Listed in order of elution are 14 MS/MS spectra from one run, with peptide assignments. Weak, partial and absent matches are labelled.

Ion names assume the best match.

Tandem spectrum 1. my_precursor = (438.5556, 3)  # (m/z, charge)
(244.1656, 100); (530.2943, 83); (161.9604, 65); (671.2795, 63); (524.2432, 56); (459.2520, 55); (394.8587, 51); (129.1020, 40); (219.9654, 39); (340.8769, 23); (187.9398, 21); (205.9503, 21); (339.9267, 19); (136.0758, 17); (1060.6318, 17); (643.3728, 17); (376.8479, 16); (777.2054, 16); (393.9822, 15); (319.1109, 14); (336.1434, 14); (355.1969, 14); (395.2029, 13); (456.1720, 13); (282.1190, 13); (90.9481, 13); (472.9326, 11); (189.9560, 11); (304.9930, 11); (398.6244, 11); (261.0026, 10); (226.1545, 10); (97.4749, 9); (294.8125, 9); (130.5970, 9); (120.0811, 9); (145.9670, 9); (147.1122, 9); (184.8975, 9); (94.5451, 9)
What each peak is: {"129.10": "y1-H2O", "147.11": "y1", "226.15": "y2-H2O", "244.17": "y2", "282.12": "b2", "336.14": "b5^2+", "355.20": "y3-NH3", "395.20": "b3", "459.25": "y4", "524.24": "b4", "530.29": "y5", "643.37": "y6", "671.28": "b5"}
Possible peptides:
1. (+57.02)-SHIEM(+15.99)LASQPK 0.45
2. SH(+57.02)IEM(+15.99)LASQPK 0.30
Localization is not certain.

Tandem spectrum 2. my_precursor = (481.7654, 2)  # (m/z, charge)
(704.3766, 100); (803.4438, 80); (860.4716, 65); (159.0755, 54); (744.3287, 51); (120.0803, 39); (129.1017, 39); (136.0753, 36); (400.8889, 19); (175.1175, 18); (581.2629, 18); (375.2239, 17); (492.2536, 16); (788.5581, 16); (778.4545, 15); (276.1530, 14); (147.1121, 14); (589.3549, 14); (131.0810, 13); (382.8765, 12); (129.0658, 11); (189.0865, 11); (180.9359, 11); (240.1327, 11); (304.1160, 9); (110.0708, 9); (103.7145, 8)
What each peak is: {"129.10": "y1-H2O", "131.08": "a2", "147.11": "y1", "159.08": "b2", "240.13": "b3-H2O", "276.15": "y2", "375.22": "y3", "589.35": "y5", "704.38": "y6", "803.44": "y7", "860.47": "y8"}
Possible peptides:
1. TGVDTIVEK as its M+1 isotope 0.99
Formula: C41H72N10O16; Calculated monoisotopic mass: 960.5128 Da

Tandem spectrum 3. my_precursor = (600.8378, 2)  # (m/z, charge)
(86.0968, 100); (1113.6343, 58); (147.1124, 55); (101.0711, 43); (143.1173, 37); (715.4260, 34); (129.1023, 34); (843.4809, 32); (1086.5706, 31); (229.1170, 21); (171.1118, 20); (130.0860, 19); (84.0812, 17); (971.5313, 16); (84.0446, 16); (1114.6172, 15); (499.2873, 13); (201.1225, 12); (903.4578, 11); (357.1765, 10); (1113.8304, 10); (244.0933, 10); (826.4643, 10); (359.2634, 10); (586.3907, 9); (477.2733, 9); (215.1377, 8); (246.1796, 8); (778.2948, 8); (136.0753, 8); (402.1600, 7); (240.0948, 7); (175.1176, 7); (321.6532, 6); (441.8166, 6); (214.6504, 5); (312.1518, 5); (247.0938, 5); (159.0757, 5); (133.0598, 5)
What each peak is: {"84.04": "immonium E-H2O", "84.08": "immonium K-NH3", "86.10": "immonium L/I", "101.07": "immonium Q", "129.10": "y1-H2O", "130.09": "y1-NH3", "147.11": "y1", "201.12": "a2", "229.12": "b2", "244.09": "internal-DQ", "246.18": "y2", "357.18": "b3", "359.26": "y3", "477.27": "y8-H2O^2+", "586.39": "y5", "715.43": "y6", "826.46": "y7-NH3", "843.48": "y7", "971.53": "y8", "1086.57": "y9"}
Possible peptides:
1. LDQQENLLVK as its M+1 isotope 0.99
Formula: C52H90N14O18; Calculated monoisotopic mass: 1198.6558 Da

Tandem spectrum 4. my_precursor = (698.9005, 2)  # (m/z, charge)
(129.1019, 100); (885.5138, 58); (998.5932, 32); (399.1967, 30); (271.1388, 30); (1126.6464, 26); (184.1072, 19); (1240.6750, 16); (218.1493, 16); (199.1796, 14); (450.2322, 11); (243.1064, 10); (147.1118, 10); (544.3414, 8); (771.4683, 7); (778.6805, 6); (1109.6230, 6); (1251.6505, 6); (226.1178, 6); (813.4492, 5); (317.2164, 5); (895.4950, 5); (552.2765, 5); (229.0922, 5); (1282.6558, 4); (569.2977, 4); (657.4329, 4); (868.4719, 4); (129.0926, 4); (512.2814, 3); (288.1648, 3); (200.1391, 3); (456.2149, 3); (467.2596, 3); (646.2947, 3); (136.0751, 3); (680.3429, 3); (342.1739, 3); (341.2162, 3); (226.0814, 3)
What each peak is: {"129.10": "a1", "147.11": "y1", "200.14": "y2-H2O", "218.15": "y2", "229.09": "internal-NN", "243.11": "internal-NQ", "271.14": "b2", "317.22": "y3", "341.22": "internal-INL", "342.17": "internal-INN", "399.20": "b3", "456.21": "internal-NNIN", "512.28": "b4", "544.34": "y5", "657.43": "y6", "771.47": "y7", "885.51": "y8", "998.59": "y9", "1109.62": "y10-NH3", "1126.65": "y10"}
Possible peptides:
1. (+57.02)-VNQINNINLVAK 0.65

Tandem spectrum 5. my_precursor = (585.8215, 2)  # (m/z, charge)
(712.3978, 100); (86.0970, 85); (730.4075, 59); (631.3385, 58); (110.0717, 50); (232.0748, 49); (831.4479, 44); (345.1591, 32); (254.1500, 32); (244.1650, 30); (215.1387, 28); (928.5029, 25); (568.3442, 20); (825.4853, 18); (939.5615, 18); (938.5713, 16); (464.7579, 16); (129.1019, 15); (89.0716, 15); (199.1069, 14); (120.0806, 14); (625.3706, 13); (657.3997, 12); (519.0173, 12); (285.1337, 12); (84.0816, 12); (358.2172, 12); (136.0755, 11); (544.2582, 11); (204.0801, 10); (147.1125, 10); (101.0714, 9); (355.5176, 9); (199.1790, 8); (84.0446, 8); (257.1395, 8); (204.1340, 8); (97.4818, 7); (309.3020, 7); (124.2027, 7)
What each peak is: {"84.08": "immonium K-NH3", "86.10": "immonium L/I", "129.10": "y1-H2O", "147.11": "y1", "204.08": "a2", "204.13": "y2", "232.07": "b2", "345.16": "b3", "568.34": "y6", "625.37": "y7", "712.40": "y8", "825.49": "y9", "938.57": "y10"}
Possible peptides:
1. AC(+57.02)IISGPPGIGK as its M+1 isotope 0.99
Formula: C51H88N14O15S; Calculated monoisotopic mass: 1168.6274 Da

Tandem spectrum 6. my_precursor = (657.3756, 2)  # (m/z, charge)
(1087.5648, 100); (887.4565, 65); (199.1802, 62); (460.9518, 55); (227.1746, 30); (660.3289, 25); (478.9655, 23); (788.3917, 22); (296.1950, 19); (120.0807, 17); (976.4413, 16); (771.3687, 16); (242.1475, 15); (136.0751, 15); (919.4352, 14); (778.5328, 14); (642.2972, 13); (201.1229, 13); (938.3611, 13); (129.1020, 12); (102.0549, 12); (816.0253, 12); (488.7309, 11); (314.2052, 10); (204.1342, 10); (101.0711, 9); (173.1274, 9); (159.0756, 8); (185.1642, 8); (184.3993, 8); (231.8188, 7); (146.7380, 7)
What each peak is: {"101.07": "immonium Q", "129.10": "y1-H2O", "173.13": "internal-IS-CO", "199.18": "a2", "201.12": "internal-IS", "204.13": "y2", "227.17": "b2", "296.20": "b3-H2O", "314.21": "b3", "660.33": "y6", "771.37": "y7-NH3", "788.39": "y7", "887.46": "y8", "1087.56": "y10"}
Possible peptides:
1. IISIVQGND(+57.02)LGK 0.70

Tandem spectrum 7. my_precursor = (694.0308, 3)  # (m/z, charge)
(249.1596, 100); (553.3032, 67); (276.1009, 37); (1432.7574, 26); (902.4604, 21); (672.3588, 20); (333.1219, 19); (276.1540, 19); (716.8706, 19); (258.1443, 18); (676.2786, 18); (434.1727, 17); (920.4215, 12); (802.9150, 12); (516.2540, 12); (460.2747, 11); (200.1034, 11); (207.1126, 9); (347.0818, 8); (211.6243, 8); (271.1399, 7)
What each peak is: {"200.10": "internal-AQ", "249.16": "a2", "258.14": "y2-H2O", "271.14": "internal-AQA", "276.15": "y2", "460.27": "y4", "672.36": "y6", "716.87": "y12^2+", "802.92": "y14^2+", "902.46": "y16^2+"}
Possible peptides:
1. IYAQATPLH(+57.02)ENLPDAIEK 0.25
2. IYAQATPLHE(+57.02)NLPDAIEK 0.15
Localization is not certain.

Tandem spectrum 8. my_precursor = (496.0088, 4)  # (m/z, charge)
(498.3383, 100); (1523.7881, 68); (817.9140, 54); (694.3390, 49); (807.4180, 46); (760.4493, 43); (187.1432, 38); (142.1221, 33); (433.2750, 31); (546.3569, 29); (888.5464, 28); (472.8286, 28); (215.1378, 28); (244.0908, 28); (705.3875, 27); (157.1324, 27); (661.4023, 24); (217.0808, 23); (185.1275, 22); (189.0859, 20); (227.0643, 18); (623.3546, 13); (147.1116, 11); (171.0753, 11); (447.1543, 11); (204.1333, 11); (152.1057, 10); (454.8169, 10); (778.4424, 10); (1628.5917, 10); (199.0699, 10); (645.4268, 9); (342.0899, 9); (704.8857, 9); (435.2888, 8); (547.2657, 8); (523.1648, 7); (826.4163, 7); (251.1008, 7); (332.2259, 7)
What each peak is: {"147.11": "y1", "187.14": "a2", "215.14": "b2", "332.23": "y2", "433.28": "y3", "523.16": "internal-DYDE", "546.36": "y4", "623.35": "y10^2+", "645.43": "y5", "704.89": "y11^2+", "760.45": "y6", "817.91": "y13-NH3^2+", "826.42": "y13^2+", "888.55": "y7", "1523.79": "y12"}
Possible peptides:
1. LTDQDYDEIKDVLTK(+57.02)K 0.65
2. LTDQDYDEIKDVLTKK(+57.02) 0.10
Localization is not certain.

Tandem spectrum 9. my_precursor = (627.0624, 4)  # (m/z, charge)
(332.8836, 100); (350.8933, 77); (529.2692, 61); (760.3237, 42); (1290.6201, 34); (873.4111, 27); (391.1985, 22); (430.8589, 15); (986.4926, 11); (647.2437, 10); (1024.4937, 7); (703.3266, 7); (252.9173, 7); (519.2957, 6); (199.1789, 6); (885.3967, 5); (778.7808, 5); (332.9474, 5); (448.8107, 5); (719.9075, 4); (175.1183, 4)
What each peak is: {"391.20": "y3", "519.30": "y4", "647.24": "b5", "703.33": "y12^2+", "760.32": "b6", "873.41": "b7", "986.49": "b8", "1290.62": "y11"}
Possible peptides:
1. KNDC(+57.02)ELILIDPSDETEIKPM(+15.99)K as its M+1 isotope 0.90
Formula: C106H178N26O39S2; Calculated monoisotopic mass: 2503.2186 Da

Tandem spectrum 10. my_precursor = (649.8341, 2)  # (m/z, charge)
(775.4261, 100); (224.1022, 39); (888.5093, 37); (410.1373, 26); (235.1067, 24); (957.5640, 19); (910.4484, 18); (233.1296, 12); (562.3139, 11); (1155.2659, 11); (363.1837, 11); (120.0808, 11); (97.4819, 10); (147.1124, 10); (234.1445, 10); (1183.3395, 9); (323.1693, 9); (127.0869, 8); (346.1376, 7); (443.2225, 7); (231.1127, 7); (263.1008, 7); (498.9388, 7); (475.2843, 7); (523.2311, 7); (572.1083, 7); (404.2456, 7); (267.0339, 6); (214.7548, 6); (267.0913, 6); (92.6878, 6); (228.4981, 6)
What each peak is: {"120.08": "immonium F", "147.11": "y1", "234.14": "y2", "235.11": "a2", "263.10": "b2", "346.14": "b3-CH4SO", "404.25": "y4", "410.14": "b3", "475.28": "y5", "523.23": "b4", "562.31": "y6", "775.43": "y9", "888.51": "y10"}
Possible peptides:
1. DFM(+15.99)IGGVSAAVSK as its M+1 isotope 0.90
Formula: C56H92N14O19S; Calculated monoisotopic mass: 1296.6384 Da

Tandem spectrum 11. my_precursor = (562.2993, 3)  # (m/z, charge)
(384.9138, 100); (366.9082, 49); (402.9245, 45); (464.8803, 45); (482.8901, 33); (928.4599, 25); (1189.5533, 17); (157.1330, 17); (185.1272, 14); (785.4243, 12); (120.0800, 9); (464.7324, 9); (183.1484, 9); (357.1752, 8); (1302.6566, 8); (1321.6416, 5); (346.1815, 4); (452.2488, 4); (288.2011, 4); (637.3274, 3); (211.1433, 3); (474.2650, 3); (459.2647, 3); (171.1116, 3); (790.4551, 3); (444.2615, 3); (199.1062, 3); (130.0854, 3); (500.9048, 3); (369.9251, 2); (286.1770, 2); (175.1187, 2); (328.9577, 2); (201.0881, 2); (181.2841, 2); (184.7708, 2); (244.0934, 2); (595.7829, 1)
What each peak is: {"120.08": "immonium F", "157.13": "a2", "175.12": "y1", "185.13": "b2", "286.18": "b3", "288.20": "y2", "464.73": "y7^2+", "474.27": "y4", "637.33": "y5", "928.46": "y7", "1189.55": "y10", "1302.66": "y11"}
Possible peptides:
1. AITPLGGFPH(+57.02)YGEIR 0.70

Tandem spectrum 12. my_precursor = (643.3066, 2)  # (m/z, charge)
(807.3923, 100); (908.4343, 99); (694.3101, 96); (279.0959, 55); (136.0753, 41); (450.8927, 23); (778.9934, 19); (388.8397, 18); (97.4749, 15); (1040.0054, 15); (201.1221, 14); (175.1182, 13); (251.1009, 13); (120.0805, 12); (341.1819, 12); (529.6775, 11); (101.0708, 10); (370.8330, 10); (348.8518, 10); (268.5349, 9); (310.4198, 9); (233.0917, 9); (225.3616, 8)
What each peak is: {"120.08": "immonium F", "136.08": "immonium Y", "175.12": "y1", "201.12": "internal-VT", "251.10": "a2", "279.10": "b2", "694.31": "y5", "807.39": "y6", "908.43": "y7"}
Possible peptides:
1. YDVTLGE(+57.02)FER 0.40
2. YDVTLGEFE(+57.02)R 0.35
Localization is not certain.

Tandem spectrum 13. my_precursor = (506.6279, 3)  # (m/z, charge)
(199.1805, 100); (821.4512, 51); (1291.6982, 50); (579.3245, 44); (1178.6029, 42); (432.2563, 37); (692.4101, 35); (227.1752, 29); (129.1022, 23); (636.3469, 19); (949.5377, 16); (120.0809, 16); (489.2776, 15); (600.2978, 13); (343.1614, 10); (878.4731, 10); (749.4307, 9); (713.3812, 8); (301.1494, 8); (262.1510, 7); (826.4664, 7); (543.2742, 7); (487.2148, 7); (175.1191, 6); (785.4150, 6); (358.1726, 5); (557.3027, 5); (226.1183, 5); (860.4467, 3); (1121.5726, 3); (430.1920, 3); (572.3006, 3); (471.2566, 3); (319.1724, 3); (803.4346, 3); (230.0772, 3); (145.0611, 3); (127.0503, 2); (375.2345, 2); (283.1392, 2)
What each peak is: {"120.08": "immonium F", "175.12": "y1", "199.18": "a2", "227.18": "b2", "230.08": "internal-GD(+57.02)", "262.15": "y2", "301.15": "internal-D(+57.02)K", "343.16": "internal-IGD(+57.02)", "358.17": "internal-GD(+57.02)K", "375.23": "y3", "430.19": "internal-D(+57.02)KE", "432.26": "y4", "471.26": "internal-IGD(+57.02)K", "487.21": "internal-GD(+57.02)KE", "543.27": "internal-D(+57.02)KEI", "579.32": "y5", "692.41": "y6", "803.43": "y7-H2O", "821.45": "y7", "826.47": "b7", "949.54": "y8", "1291.70": "y11"}
Possible peptides:
1. LIIGD(+57.02)KEIFGISR 0.65
2. LIIGDKE(+57.02)IFGISR 0.05
Localization is not certain.

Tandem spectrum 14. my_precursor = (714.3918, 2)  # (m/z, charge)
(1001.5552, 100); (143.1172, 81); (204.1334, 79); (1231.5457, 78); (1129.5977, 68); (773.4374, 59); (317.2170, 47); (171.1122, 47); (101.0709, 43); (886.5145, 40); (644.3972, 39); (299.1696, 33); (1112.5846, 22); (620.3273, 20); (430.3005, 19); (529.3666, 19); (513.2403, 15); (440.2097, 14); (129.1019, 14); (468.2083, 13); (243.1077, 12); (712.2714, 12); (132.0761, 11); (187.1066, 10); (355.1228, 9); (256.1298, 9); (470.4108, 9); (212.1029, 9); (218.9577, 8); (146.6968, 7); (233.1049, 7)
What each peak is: none made
Possible peptides: no confident match

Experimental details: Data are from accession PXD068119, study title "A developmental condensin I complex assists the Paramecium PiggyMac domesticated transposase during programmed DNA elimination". Derived from Paramecium tetraurelia. The protein sample was treated with trypsin for digestion. The experiment used timsTOF Pro 2 as its mass spectrometer.